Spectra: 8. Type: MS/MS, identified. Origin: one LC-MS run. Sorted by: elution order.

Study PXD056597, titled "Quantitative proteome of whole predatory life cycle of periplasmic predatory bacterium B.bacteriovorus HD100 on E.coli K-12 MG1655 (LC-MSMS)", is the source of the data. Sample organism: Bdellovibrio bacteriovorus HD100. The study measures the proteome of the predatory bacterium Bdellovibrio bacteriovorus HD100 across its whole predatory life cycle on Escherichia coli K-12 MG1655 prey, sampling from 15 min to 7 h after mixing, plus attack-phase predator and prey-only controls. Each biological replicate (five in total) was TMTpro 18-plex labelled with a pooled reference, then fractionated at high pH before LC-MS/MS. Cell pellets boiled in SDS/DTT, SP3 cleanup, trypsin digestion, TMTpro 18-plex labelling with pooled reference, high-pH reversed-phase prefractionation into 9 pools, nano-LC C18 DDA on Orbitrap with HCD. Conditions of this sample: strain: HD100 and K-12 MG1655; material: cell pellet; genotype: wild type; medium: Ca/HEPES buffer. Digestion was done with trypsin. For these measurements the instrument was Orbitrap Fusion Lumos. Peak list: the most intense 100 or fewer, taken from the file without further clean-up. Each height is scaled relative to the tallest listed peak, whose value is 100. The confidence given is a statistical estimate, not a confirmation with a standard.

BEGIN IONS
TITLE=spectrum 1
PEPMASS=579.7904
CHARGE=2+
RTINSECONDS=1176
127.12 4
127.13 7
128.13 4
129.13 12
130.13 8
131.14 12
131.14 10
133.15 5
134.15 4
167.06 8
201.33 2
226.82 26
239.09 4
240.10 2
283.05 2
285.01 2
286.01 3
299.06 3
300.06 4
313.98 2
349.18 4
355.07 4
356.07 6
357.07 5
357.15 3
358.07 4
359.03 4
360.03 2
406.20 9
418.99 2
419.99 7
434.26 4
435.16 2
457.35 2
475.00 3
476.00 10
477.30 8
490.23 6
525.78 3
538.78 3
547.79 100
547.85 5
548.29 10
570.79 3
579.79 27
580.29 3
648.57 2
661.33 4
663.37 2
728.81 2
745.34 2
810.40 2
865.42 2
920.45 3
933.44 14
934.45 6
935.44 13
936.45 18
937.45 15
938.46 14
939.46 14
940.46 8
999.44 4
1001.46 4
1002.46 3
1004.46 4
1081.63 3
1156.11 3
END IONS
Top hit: [TMTpro]-EQTM[Oxidation]SSR
P(correct): 0.90
Bond coverage: 3 of 6 | From protein: Uncharacterized protein (Bd1320, Q6MND8) | Location: 72-78
Labelled peaks: 349.18 y_3 +SSR, 434.26 b_1 +[TMTpro]-E, 663.37 b_3 +QT, 810.40 b_4 +M[Oxidation], 661.33 y_6-CH4SO, 547.79 p-CH4SO++, 570.79 p-H2O++, 579.79 p++, 127.12 reporter ion, 127.13 reporter ion, 128.13 reporter ion, 129.13 reporter ion, 130.13 reporter ion, 131.14 reporter ion, 131.14 reporter ion, 133.15 reporter ion, 134.15 reporter ion, 548.29 p-CH4SO++ isotope, 580.29 p++ isotope

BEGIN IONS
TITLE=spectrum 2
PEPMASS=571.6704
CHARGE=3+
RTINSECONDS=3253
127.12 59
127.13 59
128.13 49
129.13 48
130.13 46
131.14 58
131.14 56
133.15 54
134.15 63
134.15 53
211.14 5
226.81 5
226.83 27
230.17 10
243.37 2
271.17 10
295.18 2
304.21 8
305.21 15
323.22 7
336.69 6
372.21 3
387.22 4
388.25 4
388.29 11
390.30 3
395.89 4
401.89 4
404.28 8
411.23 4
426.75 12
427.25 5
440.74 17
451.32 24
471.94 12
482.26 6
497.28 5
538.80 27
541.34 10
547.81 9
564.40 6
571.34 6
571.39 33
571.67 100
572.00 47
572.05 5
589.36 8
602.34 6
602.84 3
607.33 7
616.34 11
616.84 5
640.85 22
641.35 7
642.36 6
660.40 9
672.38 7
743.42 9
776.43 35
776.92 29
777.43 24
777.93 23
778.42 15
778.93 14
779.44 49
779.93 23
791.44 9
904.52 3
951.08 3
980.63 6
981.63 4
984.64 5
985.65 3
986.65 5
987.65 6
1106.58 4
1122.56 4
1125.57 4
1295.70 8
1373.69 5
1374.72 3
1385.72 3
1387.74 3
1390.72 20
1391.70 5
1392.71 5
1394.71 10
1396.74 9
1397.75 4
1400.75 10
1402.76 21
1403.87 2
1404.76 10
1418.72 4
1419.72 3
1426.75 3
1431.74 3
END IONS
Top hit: [TMTpro]-LNGAMISDRK[TMTpro]
P(correct): 0.90
Bond coverage: 7 of 9 | From protein: Large ribosomal subunit assembly factor BipA (typA, Q6MRF0) | Location: 485-494
Labelled peaks: 451.32 y_1 +K[TMTpro], 304.21 y_2++ +R, 1295.70 y_9, 589.36 b_3 +[TMTpro]-LNG, 660.40 b_4 +A, 791.44 b_5 +M, 904.52 b_6 +I, 1106.58 b_8 +SD, 390.30 a_1, 571.67 p+++, 305.21 cleaved tag, 127.12 reporter ion, 127.13 reporter ion, 128.13 reporter ion, 129.13 reporter ion, 130.13 reporter ion, 131.14 reporter ion, 131.14 reporter ion, 133.15 reporter ion, 134.15 reporter ion, 134.15 reporter ion

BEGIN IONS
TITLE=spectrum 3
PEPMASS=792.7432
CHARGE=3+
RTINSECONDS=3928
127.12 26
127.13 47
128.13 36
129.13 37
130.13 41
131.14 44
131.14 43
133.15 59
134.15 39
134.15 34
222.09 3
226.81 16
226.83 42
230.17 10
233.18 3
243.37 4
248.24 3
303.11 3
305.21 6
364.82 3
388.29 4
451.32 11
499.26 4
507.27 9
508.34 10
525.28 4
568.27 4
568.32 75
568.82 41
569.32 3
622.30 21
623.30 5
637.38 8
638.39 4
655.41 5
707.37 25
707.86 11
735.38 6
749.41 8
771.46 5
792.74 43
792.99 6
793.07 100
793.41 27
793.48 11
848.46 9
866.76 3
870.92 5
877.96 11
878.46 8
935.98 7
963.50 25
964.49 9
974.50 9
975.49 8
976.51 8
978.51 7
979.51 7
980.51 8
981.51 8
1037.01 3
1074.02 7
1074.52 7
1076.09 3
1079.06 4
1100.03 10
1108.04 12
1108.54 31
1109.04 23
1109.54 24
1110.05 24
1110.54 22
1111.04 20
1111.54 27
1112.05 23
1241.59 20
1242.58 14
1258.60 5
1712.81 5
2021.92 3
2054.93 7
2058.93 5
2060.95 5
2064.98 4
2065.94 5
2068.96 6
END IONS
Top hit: [TMTpro]-SDDLLDYDIRNDEGK[TMTpro]
P(correct): 0.99
Bond coverage: 9 of 14 | From protein: Octaprenyl diphosphate synthase (ispB, Q6MQB9) | Location: 201-215
Labelled peaks: 451.32 y_1 +K[TMTpro], 508.34 y_2 +G, 637.38 y_3 +E, 568.32 y_7++, 707.37 y_9++ +YD, 877.96 y_12++ +LLD, 507.27 b_2 +[TMTpro]-SD, 622.30 b_3 +D, 735.38 b_4 +L, 848.46 b_5 +L, 963.50 b_6 +D, 1241.59 b_8 +YD, 1108.54 b_7-H2O, 792.74 p+++, 499.26 internal DIRN, 305.21 cleaved tag, 127.12 reporter ion, 127.13 reporter ion, 128.13 reporter ion, 129.13 reporter ion, 130.13 reporter ion, 131.14 reporter ion, 131.14 reporter ion, 133.15 reporter ion, 134.15 reporter ion, 134.15 reporter ion, 568.82 y_7++ isotope, 569.32 y_7++ 2nd isotope, 623.30 b_3 isotope, 638.39 y_3 isotope, 707.86 y_9++ isotope, 793.07 p+++ isotope, 793.41 p+++ 2nd isotope, 878.46 y_12++ isotope, 1109.54 b_7-H2O isotope, 1110.54 b_7-H2O 2nd isotope, 1111.54 b_7-H2O 3rd isotope, 1242.58 b_8 isotope

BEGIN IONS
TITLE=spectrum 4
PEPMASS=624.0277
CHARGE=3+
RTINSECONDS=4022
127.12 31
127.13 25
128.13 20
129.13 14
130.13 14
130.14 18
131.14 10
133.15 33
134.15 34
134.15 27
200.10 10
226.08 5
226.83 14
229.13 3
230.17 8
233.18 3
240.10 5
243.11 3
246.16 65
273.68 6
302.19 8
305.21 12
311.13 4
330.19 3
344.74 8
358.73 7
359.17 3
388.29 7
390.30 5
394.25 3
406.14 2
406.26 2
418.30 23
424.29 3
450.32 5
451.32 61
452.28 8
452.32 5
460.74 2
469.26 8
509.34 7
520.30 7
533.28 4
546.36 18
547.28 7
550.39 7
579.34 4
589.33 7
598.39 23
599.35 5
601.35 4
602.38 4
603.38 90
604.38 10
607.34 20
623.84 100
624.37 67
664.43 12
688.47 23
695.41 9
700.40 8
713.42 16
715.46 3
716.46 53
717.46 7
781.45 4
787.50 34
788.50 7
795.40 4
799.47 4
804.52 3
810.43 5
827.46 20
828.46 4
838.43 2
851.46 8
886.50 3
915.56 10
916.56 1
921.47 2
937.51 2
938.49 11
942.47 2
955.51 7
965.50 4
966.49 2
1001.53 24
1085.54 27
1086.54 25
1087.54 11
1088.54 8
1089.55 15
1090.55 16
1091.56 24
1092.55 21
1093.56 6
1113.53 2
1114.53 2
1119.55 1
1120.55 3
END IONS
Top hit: [TMTpro]-TNSPFNQLNVK[TMTpro]
P(correct): 0.90
Bond coverage: 8 of 10 | From protein: RNA polymerase sigma factor (fliA, Q6MI54) | Location: 179-189
Labelled peaks: 451.32 y_1 +K[TMTpro], 550.39 y_2 +V, 664.43 y_3 +N, 406.26 b_1 +[TMTpro]-T, 520.30 b_2 +N, 607.34 b_3 +S, 851.46 b_5 +PF, 965.50 b_6 +N, 589.33 b_3-H2O, 579.34 a_3, 937.51 a_6, 305.21 cleaved tag, 127.12 reporter ion, 127.13 reporter ion, 128.13 reporter ion, 129.13 reporter ion, 130.13 reporter ion, 130.14 reporter ion, 131.14 reporter ion, 133.15 reporter ion, 134.15 reporter ion, 134.15 reporter ion, 452.32 y_1 isotope
Probable second peptide in the scan: [TMTpro]-FFTVSDAR (2+), giving 246.16 y_2, 547.28 y_5, 700.40 b_3, 795.40 y_7, 799.47 b_4, 886.50 b_5, 1001.53 b_6

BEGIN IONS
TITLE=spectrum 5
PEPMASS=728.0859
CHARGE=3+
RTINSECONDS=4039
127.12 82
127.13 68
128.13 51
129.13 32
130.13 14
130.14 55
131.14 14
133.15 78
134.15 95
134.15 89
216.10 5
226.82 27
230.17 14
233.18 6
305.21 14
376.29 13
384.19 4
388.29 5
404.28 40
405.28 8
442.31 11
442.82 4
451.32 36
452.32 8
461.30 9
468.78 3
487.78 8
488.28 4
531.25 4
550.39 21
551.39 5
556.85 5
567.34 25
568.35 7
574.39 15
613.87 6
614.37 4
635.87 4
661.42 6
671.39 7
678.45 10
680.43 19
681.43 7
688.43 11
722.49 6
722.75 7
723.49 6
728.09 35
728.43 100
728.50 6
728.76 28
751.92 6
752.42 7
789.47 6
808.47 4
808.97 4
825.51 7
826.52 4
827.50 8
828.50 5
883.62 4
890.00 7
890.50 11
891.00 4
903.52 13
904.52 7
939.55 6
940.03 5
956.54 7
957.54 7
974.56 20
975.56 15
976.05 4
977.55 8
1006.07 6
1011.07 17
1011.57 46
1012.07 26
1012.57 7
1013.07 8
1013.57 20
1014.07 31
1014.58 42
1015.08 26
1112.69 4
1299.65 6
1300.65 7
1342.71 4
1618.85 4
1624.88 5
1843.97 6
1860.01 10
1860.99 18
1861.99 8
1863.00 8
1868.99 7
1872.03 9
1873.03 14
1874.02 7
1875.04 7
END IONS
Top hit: [TMTpro]-VGINTNAPATNFQVK[TMTpro]
P(correct): 0.99
Bond coverage: 12 of 14 | From protein: Putative cell wall surface anchor family protein (Bd3267, Q6MIA0) | Location: 1012-1026
Labelled peaks: 451.32 y_1 +K[TMTpro], 550.39 y_2 +V, 678.45 y_3 +Q, 825.51 y_4 +F, 939.55 y_5 +N, 404.28 b_1 +[TMTpro]-V, 461.30 b_2 +G, 574.39 b_3 +I, 688.43 b_4 +N, 789.47 b_5 +T, 903.52 b_6 +N, 974.56 b_7 +A, 661.42 y_3-NH3, 956.54 b_7-H2O, 376.29 a_1, 384.19 internal TNAP, 531.25 internal PATNF, 305.21 cleaved tag, 127.12 reporter ion, 127.13 reporter ion, 128.13 reporter ion, 129.13 reporter ion, 130.13 reporter ion, 130.14 reporter ion, 131.14 reporter ion, 133.15 reporter ion, 134.15 reporter ion, 134.15 reporter ion, 405.28 b_1 isotope, 452.32 y_1 isotope, 551.39 y_2 isotope, 826.52 y_4 isotope, 904.52 b_6 isotope, 957.54 b_7-H2O isotope, 975.56 b_7 isotope
Probable second peptide in the scan: [TMTpro]-VYIFENGGDK[TMTpro]K[TMTpro] (3+), giving 567.34 b_2, 680.43 b_3, 827.50 b_4, 883.62 y_2, 1112.69 y_5, 1299.65 b_9

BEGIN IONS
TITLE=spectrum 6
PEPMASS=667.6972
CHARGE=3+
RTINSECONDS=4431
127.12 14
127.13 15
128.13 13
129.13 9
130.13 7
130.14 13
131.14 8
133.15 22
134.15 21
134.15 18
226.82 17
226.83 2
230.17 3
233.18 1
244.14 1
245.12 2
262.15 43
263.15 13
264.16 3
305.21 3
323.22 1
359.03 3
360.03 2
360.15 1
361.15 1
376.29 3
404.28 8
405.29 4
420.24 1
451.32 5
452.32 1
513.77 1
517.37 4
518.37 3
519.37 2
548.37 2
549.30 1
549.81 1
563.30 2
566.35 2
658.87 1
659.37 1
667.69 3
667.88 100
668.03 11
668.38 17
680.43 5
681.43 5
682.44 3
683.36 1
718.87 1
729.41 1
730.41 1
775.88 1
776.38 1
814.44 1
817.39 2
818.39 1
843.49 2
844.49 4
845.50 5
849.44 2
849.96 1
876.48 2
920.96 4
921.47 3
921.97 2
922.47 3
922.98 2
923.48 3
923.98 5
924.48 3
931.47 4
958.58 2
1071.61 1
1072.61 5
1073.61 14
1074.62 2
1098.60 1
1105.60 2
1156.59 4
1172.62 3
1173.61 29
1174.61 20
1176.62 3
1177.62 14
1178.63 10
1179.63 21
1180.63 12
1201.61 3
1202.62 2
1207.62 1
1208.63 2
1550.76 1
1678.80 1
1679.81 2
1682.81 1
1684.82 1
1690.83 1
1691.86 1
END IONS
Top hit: [TMTpro]-DRWTYVFYDK[TMTpro]
P(correct): 0.90
Bond coverage: 6 of 9 | From protein: Putative lipoprotein (Bd0275, Q6MR26) | Location: 56-65
Labelled peaks: 451.32 y_1 +K[TMTpro], 566.35 y_2 +D, 729.41 y_3 +Y, 876.48 y_4 +F, 420.24 b_1 +[TMTpro]-D, 513.77 b_5++, 563.30 b_6++ +V, 1550.76 b_9 +FYD, 775.88 b_9++, 305.21 cleaved tag, 127.12 reporter ion, 127.13 reporter ion, 128.13 reporter ion, 129.13 reporter ion, 130.13 reporter ion, 130.14 reporter ion, 131.14 reporter ion, 133.15 reporter ion, 134.15 reporter ion, 134.15 reporter ion, 452.32 y_1 isotope, 730.41 y_3 isotope, 776.38 b_9++ isotope

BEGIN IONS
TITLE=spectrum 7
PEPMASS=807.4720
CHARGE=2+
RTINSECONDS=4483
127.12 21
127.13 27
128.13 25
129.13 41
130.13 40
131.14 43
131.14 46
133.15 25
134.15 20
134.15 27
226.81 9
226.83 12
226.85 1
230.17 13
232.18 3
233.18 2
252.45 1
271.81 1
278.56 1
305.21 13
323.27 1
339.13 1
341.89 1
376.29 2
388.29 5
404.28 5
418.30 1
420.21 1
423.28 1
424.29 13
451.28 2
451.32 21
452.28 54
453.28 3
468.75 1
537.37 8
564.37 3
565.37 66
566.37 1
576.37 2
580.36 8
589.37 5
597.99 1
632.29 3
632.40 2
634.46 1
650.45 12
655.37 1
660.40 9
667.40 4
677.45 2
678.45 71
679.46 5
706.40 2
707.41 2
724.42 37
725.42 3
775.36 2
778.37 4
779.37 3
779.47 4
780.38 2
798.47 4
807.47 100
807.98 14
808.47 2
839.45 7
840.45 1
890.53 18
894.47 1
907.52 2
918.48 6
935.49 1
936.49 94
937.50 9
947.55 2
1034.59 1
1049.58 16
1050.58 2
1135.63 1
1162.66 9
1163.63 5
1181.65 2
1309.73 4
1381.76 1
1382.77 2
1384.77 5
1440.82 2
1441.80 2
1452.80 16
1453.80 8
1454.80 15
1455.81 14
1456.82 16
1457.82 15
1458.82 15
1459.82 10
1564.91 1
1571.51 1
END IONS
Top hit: [TMTpro]-FLLPDGSEK[TMTpro]
P(correct): 0.99
Bond coverage: 8 of 8 | From protein: Putative phosphatidate cytidiltransferase (Bd2894, Q6MJ89) | Location: 242-250
Labelled peaks: 451.32 y_1 +K[TMTpro], 580.36 y_2 +E, 667.40 y_3 +S, 724.42 y_4 +G, 839.45 y_5 +D, 936.49 y_6 +P, 468.75 y_6++, 1049.58 y_7 +L, 1162.66 y_8 +L, 452.28 b_1 +[TMTpro]-F, 565.37 b_2 +L, 678.45 b_3 +L, 890.53 b_5 +PD, 947.55 b_6 +G, 1034.59 b_7 +S, 1163.63 b_8 +E, 706.40 y_4-H2O, 918.48 y_6-H2O, 424.29 a_1, 537.37 a_2, 650.45 a_3, 1135.63 a_8, 798.47 p-H2O++, 807.47 p++, 305.21 cleaved tag, 127.12 reporter ion, 127.13 reporter ion, 128.13 reporter ion, 129.13 reporter ion, 130.13 reporter ion, 131.14 reporter ion, 131.14 reporter ion, 133.15 reporter ion, 134.15 reporter ion, 134.15 reporter ion, 453.28 b_1 isotope, 566.37 b_2 isotope, 679.46 b_3 isotope, 725.42 y_4 isotope, 807.98 p++ isotope, 840.45 y_5 isotope, 937.50 y_6 isotope, 1050.58 y_7 isotope

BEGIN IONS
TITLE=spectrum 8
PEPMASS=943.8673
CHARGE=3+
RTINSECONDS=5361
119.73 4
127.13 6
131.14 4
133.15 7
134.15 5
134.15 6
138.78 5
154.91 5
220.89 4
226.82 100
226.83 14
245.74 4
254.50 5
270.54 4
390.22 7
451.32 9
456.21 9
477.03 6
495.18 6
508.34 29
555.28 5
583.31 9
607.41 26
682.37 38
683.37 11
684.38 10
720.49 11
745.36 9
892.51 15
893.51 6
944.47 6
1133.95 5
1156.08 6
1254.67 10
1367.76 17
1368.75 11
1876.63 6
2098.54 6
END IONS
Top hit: [TMTpro]-DYVPLFTNIPTEQVSTIVGK[TMTpro]
P(correct): 0.90
Bond coverage: 9 of 19 | From protein: Flagellar M-ring protein (fliF, Q6MHY0) | Location: 49-68
Labelled peaks: 451.32 y_1 +K[TMTpro], 508.34 y_2 +G, 607.41 y_3 +V, 720.49 y_4 +I, 583.31 b_2 +[TMTpro]-DY, 682.37 b_3 +V, 892.51 b_5 +PL, 1254.67 b_8 +FTN, 1367.76 b_9 +I, 456.21 internal PTEQ, 555.28 internal PTEQV, 127.13 reporter ion, 131.14 reporter ion, 133.15 reporter ion, 134.15 reporter ion, 134.15 reporter ion, 683.37 b_3 isotope, 893.51 b_5 isotope, 1368.75 b_9 isotope